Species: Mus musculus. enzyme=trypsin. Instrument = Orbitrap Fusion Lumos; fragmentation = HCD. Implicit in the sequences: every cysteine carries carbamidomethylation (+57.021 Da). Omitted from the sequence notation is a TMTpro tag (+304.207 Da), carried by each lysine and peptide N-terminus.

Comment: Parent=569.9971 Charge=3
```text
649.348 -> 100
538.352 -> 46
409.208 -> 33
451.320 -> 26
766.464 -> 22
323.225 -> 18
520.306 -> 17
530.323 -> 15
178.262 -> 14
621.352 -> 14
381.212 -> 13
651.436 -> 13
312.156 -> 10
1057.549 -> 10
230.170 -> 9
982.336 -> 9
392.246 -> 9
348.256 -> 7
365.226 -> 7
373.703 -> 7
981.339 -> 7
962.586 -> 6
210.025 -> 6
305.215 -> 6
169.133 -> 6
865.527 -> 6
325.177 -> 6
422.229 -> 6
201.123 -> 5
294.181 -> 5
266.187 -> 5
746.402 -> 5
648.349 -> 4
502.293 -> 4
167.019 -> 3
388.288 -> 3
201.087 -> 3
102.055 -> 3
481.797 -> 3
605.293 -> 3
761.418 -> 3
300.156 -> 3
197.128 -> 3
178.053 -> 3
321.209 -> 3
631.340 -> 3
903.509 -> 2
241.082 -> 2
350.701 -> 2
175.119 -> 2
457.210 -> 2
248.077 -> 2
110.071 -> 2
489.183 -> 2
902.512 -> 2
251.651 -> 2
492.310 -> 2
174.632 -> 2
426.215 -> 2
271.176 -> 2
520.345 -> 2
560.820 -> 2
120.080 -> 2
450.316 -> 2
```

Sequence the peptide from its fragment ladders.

The precursor's neutral mass is 1706.969 Da, given m/z 569.9971 and charge 3+.

In the y series, reading runs from the C-terminus and begins at water plus a proton (19.018):
y1 451.320: +432.302 = K(+304.21)
y2 538.352: +87.032 = S
y3 651.436: +113.084 = L/I
y4 766.464: +115.028 = D
y5 865.527: +99.063 = V
y6 962.586: +97.059 = P
Subtract the last y ion from the whole peptide (MH+): 745.39 = a gap (residues unknown)

Reading from the N-terminal end, the b series starts at a proton (1.007):
b1 392.246: +391.239 = S with the terminal +304.21
b2 520.306: +128.060 = Q
b3 649.348: +129.042 = E
b4 746.402: +97.054 = P
b? 1057.549: +311.147 = a gap (residues unknown)
From the final b ion to the full peptide (MH+, water subtracted): 632.42 = a gap (residues unknown)

SQEPPVDLSK matches; calculated mass 1706.970 Da. The mass differences alone cannot distinguish L from I.

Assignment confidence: 99%
Assigned peaks: 102.055 imm. E, 169.133 internal PV-CO, 197.128 internal PV, 201.123 internal LS, 294.181 internal PPV, 305.215 tag ion, 312.156 internal PVD, 392.246 b1, 409.208 internal PPVD, 451.320 y1, 481.797 y6++, 492.310 a2, 502.293 b2-H2O, 520.306 b2, 520.345 y2-H2O, 530.323 y7++, 538.352 y2, 621.352 a3, 631.340 b3-H2O, 649.348 b3, 651.436 y3, 746.402 b4, 766.464 y4, 865.527 y5, 962.586 y6, 1057.549 b7